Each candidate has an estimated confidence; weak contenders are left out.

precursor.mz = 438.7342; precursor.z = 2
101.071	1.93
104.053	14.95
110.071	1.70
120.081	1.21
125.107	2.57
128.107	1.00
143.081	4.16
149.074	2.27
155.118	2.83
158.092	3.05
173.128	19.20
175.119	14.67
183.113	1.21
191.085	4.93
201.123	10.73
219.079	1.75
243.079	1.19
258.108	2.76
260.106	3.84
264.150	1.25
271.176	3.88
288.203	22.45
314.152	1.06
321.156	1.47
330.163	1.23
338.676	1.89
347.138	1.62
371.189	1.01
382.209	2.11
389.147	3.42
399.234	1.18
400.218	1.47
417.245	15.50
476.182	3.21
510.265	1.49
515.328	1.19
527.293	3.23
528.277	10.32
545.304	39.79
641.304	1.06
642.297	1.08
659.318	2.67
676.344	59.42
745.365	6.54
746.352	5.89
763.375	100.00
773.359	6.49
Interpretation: LSMQELR
Probability: 0.99
PTMs: none
Calculated mass: 875.4535 Da
Share of listed intensity explained: 92%
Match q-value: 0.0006
Precursor neutral mass: 875.454 Da
Order not shown by the fragments: none
Fragment annotation:
y6	763.375
y5	676.344
y4	545.304
y2	288.203
a2	173.128
y3	417.245
Imm-M	104.053
y1	175.119
b2	201.123
y4-NH3	528.277
y6-H2O	745.365
y6-NH3	746.352
internal-SM-CO	191.085
y2-NH3	271.176
internal-MQ	260.106
internal-MQE	389.147
y4-H2O	527.293
internal-SMQE	476.182
y1-NH3	158.092
internal-QE	258.108
y5-NH3	659.318
Imm-Q	101.071
y5++	338.676
internal-SM	219.079
internal-SMQ	347.138
y3-NH3	400.218
y4-H2O++	264.150
y5-NH3++	330.163
b2-H2O	183.113
y3-H2O	399.234
b3-H2O	314.152
internal-QEL	371.189

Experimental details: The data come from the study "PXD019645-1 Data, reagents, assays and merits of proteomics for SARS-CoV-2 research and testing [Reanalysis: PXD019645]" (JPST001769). Proteins were subjected to digestion with trypsin. Mass spectrometer: Orbitrap Fusion Lumos.